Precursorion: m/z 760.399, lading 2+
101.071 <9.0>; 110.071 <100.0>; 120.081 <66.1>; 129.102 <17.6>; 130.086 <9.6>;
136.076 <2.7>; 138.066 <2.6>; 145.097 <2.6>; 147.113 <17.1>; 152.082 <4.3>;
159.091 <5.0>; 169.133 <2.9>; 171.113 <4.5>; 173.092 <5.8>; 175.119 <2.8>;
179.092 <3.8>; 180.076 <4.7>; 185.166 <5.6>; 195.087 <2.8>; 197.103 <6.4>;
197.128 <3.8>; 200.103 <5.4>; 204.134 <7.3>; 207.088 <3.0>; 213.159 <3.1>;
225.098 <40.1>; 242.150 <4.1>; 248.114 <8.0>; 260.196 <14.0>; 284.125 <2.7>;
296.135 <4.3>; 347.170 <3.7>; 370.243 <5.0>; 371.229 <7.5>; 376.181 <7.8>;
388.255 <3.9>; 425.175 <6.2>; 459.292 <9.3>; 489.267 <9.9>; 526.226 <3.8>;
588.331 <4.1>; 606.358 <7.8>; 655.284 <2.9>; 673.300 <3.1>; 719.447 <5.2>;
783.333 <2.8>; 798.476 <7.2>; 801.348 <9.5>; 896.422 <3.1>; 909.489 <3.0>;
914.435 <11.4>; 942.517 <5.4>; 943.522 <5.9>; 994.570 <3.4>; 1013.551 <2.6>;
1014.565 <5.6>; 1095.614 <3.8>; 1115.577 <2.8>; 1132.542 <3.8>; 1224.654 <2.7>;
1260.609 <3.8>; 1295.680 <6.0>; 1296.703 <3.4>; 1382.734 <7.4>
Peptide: HSAETFQLFAQLK [secure, 99%]
Modified residues: none
Theoretical neutral mass: 1518.7831 Da
Share of listed intensity explained: 77%
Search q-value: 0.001
Fragment assignments:
101.071 <9.0> <imm. Q>; 110.071 <100.0> <imm. H>; 120.081 <66.1> <imm. F>; 129.102 <17.6> <y1-H2O>; 130.086 <9.6> <y1-NH3>;
136.076 <2.7> <unassigned>; 138.066 <2.6> <unassigned>; 145.097 <2.6> <unassigned>; 147.113 <17.1> <y1>; 152.082 <4.3> <unassigned>;
159.091 <5.0> <unassigned>; 169.133 <2.9> <unassigned>; 171.113 <4.5> <unassigned>; 173.092 <5.8> <unassigned>; 175.119 <2.8> <unassigned>;
179.092 <3.8> <unassigned>; 180.076 <4.7> <unassigned>; 185.166 <5.6> <unassigned>; 195.087 <2.8> <unassigned>; 197.103 <6.4> <a2>;
197.128 <3.8> <unassigned>; 200.103 <5.4> <internal-AQ>; 204.134 <7.3> <unassigned>; 207.088 <3.0> <b2-H2O>; 213.159 <3.1> <unassigned>;
225.098 <40.1> <b2>; 242.150 <4.1> <internal-QL>; 248.114 <8.0> <unassigned>; 260.196 <14.0> <y2>; 284.125 <2.7> <unassigned>;
296.135 <4.3> <b3>; 347.170 <3.7> <internal-FAQ>; 370.243 <5.0> <y3-H2O>; 371.229 <7.5> <y3-NH3>; 376.181 <7.8> <unassigned>;
388.255 <3.9> <y3>; 425.175 <6.2> <b4>; 459.292 <9.3> <y4>; 489.267 <9.9> <y8-NH3++>; 526.226 <3.8> <b5>;
588.331 <4.1> <unassigned>; 606.358 <7.8> <y5>; 655.284 <2.9> <b6-H2O>; 673.300 <3.1> <b6>; 719.447 <5.2> <y6>;
783.333 <2.8> <b7-H2O>; 798.476 <7.2> <unassigned>; 801.348 <9.5> <b7>; 896.422 <3.1> <b8-H2O>; 909.489 <3.0> <unassigned>;
914.435 <11.4> <b8>; 942.517 <5.4> <unassigned>; 943.522 <5.9> <unassigned>; 994.570 <3.4> <y8>; 1013.551 <2.6> <unassigned>;
1014.565 <5.6> <unassigned>; 1095.614 <3.8> <y9>; 1115.577 <2.8> <unassigned>; 1132.542 <3.8> <b10>; 1224.654 <2.7> <y10>;
1260.609 <3.8> <b11>; 1295.680 <6.0> <y11>; 1296.703 <3.4> <unassigned>; 1382.734 <7.4> <y12>

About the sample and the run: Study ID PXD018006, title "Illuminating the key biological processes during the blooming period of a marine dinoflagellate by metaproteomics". Derived from Prorocentrum donghaiense. Experimental condition: material: cells (field phytoplankton); setting: coastal sea, dinoflagellate bloom area; extract: tryptic peptides, high-pH reversed-phase fraction. Digestion protease: trypsin. Tandem mass spectra were obtained on Q Exactive HF by means of HCD fragmentation.